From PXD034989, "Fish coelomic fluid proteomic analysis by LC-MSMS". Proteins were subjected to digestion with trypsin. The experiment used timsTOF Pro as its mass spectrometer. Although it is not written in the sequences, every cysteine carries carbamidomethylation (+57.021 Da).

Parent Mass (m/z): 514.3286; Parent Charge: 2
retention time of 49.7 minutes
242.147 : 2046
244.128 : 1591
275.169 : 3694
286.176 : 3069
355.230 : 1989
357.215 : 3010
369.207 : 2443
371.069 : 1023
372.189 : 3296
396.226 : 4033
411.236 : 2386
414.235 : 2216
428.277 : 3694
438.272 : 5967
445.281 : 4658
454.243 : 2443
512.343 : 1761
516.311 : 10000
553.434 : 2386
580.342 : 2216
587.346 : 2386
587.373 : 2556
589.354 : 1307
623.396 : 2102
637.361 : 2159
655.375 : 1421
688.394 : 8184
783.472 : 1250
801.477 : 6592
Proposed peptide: LLLTAAVAAGK - 99%
Monoisotopic mass: 1026.6437 Da
Precursor mass error: -1.1 ppm
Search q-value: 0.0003
Observed mass: 1026.643 Da
Peak labels:
242.15,AAV internal
244.13,TAA internal
275.17,y3
286.18,LTA internal
512.34,b5
516.31,y6
587.35,y7
688.39,y8
783.47,y9-18
801.48,y9